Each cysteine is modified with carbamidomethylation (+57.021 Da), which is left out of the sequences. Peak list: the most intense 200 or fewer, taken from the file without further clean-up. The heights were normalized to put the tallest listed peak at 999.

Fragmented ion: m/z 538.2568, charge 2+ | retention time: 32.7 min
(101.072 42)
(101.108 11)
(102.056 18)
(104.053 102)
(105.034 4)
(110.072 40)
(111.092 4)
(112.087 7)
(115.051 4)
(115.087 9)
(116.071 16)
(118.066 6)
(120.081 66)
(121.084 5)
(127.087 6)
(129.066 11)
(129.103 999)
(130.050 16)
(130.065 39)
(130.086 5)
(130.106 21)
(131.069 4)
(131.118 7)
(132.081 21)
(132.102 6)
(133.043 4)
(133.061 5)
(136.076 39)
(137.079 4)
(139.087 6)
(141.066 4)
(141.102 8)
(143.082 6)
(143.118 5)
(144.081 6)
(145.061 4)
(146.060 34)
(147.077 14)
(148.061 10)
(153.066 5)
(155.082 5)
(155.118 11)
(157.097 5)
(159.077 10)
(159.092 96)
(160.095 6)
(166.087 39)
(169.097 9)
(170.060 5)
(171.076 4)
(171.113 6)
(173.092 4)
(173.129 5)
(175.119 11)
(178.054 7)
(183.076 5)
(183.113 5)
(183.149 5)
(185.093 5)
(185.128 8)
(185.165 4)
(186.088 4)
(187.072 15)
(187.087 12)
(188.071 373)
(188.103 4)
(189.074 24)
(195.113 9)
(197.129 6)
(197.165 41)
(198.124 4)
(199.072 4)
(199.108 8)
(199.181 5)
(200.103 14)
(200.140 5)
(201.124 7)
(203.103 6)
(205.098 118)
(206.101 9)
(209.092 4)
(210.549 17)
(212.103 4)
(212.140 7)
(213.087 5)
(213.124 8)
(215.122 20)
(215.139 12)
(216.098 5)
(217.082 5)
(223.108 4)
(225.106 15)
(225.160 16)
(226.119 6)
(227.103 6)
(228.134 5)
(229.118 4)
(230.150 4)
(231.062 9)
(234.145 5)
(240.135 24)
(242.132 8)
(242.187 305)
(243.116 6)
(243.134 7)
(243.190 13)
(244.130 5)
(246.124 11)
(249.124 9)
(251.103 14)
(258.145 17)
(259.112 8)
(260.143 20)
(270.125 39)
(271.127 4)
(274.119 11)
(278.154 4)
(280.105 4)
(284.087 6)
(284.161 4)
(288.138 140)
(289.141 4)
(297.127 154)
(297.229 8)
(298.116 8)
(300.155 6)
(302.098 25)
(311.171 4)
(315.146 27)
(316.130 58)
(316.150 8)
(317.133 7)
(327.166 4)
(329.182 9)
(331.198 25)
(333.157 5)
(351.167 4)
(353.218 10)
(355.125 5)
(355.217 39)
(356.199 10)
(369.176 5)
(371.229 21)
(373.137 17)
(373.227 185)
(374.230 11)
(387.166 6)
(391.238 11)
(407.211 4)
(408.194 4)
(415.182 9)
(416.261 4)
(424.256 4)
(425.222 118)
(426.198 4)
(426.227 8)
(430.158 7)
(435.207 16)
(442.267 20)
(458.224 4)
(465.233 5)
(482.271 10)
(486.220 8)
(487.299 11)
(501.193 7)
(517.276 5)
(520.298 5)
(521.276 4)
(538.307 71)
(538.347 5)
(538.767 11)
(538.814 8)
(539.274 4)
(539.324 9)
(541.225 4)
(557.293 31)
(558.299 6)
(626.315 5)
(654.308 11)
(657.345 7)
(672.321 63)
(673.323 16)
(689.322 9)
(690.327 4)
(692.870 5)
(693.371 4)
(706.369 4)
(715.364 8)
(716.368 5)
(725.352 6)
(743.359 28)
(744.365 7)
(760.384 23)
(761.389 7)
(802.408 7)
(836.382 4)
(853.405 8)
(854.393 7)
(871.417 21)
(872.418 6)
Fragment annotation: 205.098 is y1 +W, 333.157 is y2 +Q, 258.145 is b2 +KE, 371.229 is b3 +L, 442.267 is b4 +A, 557.293 is b5 +D, 672.321 is b6 +D, 743.359 is b7 +A, 871.417 is b8 +Q, 187.087 is y1-H2O, 315.146 is y2-H2O, 316.130 is y2-NH3, 387.166 is y3-NH3, 240.135 is b2-H2O, 353.218 is b3-H2O, 424.256 is b4-H2O, 213.124 is b4-NH3++, 654.308 is b6-H2O, 725.352 is b7-H2O, 853.405 is b8-H2O, 854.393 is b8-NH3, 101.108 is a1, 230.150 is a2, 715.364 is a7, 101.072 is Q immonium, 102.056 is E immonium, 159.092 is W immonium, 160.095 is W immonium isotope, 206.101 is y1 isotope, 316.150 is y2-H2O isotope, 317.133 is y2-NH3 isotope, 558.299 is b5 isotope, 673.323 is b6 isotope, 716.368 is a7 isotope, 744.365 is b7 isotope, 872.418 is b8 isotope
Plausible peptides:
1. KELADDAQW (probable, 90%)
Chemical formula: C47H70N12O17 | Precursor error: +0.8 ppm | Share of listed intensity explained: 16% | Precursor neutral mass: 1074.499 Da | Residues the ladder does not order: K1-E2

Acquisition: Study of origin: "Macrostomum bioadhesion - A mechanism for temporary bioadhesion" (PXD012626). Taxonomy: Macrostomum lignano. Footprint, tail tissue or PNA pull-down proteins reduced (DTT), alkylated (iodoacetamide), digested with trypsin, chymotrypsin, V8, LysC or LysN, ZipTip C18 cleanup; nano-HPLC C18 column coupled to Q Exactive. The peptides result from digestion with Lys-N. Tandem mass spectra were obtained on Q Exactive by means of HCD fragmentation.